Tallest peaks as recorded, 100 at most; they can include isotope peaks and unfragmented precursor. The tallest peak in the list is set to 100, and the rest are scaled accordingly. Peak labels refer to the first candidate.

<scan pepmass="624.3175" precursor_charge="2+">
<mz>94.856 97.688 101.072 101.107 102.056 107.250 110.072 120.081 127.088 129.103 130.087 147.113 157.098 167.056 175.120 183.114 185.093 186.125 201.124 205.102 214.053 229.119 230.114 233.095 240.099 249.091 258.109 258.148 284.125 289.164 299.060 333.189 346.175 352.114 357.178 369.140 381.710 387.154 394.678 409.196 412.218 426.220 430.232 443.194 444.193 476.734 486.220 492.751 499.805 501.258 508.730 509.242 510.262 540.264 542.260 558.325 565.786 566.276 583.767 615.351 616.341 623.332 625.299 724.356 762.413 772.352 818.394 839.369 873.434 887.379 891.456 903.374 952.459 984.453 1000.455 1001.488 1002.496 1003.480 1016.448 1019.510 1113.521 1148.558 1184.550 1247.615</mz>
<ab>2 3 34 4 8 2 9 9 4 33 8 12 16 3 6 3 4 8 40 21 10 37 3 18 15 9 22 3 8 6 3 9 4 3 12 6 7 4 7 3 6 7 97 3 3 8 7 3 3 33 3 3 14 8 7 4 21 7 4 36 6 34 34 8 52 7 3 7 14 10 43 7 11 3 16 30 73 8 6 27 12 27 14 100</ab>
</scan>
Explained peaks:
147.113,y1
430.232,y4
558.325,y5
615.351,y6
762.413,y7
381.710,y7(2+)
891.456,y8
1019.510,y9
510.262,y9(2+)
1148.558,y10
229.119,b2
357.178,b3
486.220,b4
818.394,b7
129.103,y1-H2O
130.087,y1-NH3
258.148,y2-H2O
412.218,y4-H2O
1002.496,y9-NH3
501.258,y9-H2O(2+)
565.786,y10-H2O(2+)
566.276,y10-NH3(2+)
542.260,b10-H2O(2+)
201.124,a2
186.125,int(GK)
230.114,int(EQ-CO)
240.099,int(EQ-H2O)
258.109,int(EQ)
284.125,int(PGE)
369.140,int(EQE-H2O)
387.154,int(EQE)
101.072,imm Q
101.107,imm K
102.056,imm E
120.081,imm F
Ranked matches:
1) VEQEFGKPGEK	confident
Modifications: none | Chemical formula: C55H86N14O19 | Monoisotopic mass: 1246.6194 Da | Mass error: +0.9 ppm | Cleavages seen: 8 of 10 | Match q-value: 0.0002 | Species: Enterobacter cloacae | Residues whose order the peaks leave open: P8-E10

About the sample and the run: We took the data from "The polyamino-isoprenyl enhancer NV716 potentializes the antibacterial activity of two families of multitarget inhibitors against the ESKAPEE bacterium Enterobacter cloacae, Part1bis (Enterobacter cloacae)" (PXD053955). The sample material stems from Enterobacter cloacae. Recorded for this sample: strain: ATCC 23355; material: cell lysate; extract: streptavidin enrichment of click-labelled proteins. Proteins were proteolysed with trypsin. Spectrometer: Q Exactive Plus. Fragments with a clear isotope pattern were recalculated as singly charged ions.